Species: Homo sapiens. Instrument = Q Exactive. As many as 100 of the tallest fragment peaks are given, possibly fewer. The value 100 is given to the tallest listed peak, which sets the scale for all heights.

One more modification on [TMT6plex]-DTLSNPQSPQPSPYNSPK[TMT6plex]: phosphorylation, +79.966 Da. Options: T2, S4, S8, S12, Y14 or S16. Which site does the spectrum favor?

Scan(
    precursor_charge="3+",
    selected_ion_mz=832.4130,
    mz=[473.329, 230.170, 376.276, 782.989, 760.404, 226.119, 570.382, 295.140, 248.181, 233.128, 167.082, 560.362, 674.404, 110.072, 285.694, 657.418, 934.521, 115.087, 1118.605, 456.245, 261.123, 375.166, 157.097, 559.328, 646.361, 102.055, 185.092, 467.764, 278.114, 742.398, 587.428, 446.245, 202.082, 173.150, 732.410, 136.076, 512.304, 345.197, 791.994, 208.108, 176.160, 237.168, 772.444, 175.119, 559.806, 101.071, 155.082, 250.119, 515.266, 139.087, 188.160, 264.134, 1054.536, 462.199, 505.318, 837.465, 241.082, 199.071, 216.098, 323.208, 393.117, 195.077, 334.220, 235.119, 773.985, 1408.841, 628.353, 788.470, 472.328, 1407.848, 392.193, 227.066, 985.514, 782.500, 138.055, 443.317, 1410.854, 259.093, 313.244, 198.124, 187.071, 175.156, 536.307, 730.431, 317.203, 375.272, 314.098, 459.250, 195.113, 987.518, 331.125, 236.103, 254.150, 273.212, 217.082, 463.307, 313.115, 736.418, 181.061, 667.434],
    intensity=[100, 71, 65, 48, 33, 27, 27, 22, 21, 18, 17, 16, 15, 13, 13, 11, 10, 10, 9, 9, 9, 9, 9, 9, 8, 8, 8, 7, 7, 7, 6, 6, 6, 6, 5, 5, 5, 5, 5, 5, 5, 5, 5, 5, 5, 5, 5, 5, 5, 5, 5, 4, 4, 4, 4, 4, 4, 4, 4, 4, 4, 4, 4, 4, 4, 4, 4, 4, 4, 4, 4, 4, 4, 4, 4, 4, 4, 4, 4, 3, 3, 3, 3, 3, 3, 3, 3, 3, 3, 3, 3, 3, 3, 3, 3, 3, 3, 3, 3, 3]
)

Assigned site S8: [TMT6plex]-DTLSNPQS[Phospho]PQPSPYNSPK[TMT6plex]. Ion(s) b4 at 646.361, b5 at 760.404 and b7 at 985.514: match for S8, no match for S4. Placement on S8 fits y8++ at 559.806 and y8 at 1118.605; placement on S12 does not. There is a fit between b3 at 559.328, b4 at 646.361 and b5 at 760.404 and S8, and none between b3 at 559.328, b4 at 646.361 and b5 at 760.404 and T2.

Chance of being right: 99%
Peaks accounted for: 376.276 (y1), 473.329 (y2), 237.168 (y2++), 560.362 (y3), 674.404 (y4), 837.465 (y5), 934.521 (y6), 467.764 (y6++), 1118.605 (y8), 559.806 (y8++), 345.197 (b1), 446.245 (b2), 559.328 (b3), 646.361 (b4), 760.404 (b5), 985.514 (b7), 459.250 (y6-NH3++), 628.353 (b4-H2O), 742.398 (b5-H2O), 1054.536 (b8-H3PO4), 317.203 (a1), 732.410 (a5), 375.166 (internal PYN), 393.117 (internal PQS[Phospho]), 462.199 (internal SPYN), 101.071 (imm. Q), 136.076 (imm. Y), 230.170 (intact tag)